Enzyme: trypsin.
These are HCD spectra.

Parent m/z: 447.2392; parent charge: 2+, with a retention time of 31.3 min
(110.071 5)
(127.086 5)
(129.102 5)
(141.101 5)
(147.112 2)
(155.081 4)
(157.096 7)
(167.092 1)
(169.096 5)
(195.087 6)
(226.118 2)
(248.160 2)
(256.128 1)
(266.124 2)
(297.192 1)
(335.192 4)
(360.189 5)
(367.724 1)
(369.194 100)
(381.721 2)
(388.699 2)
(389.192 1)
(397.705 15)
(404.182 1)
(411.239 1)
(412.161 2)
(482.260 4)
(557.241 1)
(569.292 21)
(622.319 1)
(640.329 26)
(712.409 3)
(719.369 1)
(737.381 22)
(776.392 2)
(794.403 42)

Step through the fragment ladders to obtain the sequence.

A precursor at m/z 447.2392 with charge 2+ means a neutral mass of 892.464 Da.

For the y series, read from the C-terminus and start from water plus a proton (19.018):
y1 147.112: +128.094 = K
y2 248.160: +101.048 = T
y3 335.192: +87.032 = S
y4 482.260: +147.068 = F
y5 569.292: +87.032 = S
y6 640.329: +71.037 = A
y7 737.381: +97.052 = P
y8 794.403: +57.022 = G
From the last y ion to the whole peptide (MH+): 99.07 = V

This spectrum was matched to VGPASFSTK, which has a computed mass of 892.465 Da.

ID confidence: 99%
Marked peaks: 127.086 = internal GP-CO, 129.102 = a2, 141.101 = internal PA-CO, 147.112 = y1, 155.081 = internal GP, 157.096 = b2, 169.096 = internal PA, 226.118 = internal GPA, 248.160 = y2, 256.128 = internal PAS, 335.192 = y3, 360.189 = y7-H2O(2+), 369.194 = y7(2+), 388.699 = y8-H2O(2+), 389.192 = y8-NH3(2+), 397.705 = y8(2+), 482.260 = y4, 569.292 = y5, 622.319 = y6-H2O, 640.329 = y6, 719.369 = y7-H2O, 737.381 = y7, 776.392 = y8-H2O, 794.403 = y8